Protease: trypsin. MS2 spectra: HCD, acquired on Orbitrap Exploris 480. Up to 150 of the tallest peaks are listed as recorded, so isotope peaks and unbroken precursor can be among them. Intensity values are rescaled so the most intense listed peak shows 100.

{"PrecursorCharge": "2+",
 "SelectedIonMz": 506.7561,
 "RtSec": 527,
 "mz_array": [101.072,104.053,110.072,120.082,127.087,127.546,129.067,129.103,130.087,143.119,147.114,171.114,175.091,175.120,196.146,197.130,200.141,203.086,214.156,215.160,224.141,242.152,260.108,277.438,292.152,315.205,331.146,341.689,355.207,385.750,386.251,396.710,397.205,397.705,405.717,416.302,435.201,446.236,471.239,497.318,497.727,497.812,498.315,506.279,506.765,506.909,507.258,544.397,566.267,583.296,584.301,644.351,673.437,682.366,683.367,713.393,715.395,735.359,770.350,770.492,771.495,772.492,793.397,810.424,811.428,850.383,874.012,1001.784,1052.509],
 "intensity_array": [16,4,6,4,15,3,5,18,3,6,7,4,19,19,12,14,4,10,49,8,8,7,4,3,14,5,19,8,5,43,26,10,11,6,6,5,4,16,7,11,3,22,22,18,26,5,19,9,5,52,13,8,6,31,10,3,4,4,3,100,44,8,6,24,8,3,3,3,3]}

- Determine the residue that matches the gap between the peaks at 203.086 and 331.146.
  The spacing comes out at 128.060. That corresponds to glutamine (Q), residue mass 128.059.

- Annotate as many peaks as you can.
  y1 175.120, y4 446.236, y5 583.296, y5++ 292.152, y6 682.366, y6++ 341.689, y7 810.424, y7++ 405.717, y8++ 471.239, b2 203.086, b3 331.146, y5-NH3 566.267, y7-NH3 793.397, y7-H2O++ 396.710, y7-NH3++ 397.205, a2 175.091, Imm-Q 101.072, Imm-M 104.053, Imm-H 110.072, y7-NH3++ isotope 397.705, y5 isotope 584.301, y6 isotope 683.367, y7 isotope 811.428

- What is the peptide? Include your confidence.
  AMQVHAAER
Assignment confidence: firm

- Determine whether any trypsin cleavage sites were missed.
  None.

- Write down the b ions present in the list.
  b2 and b3.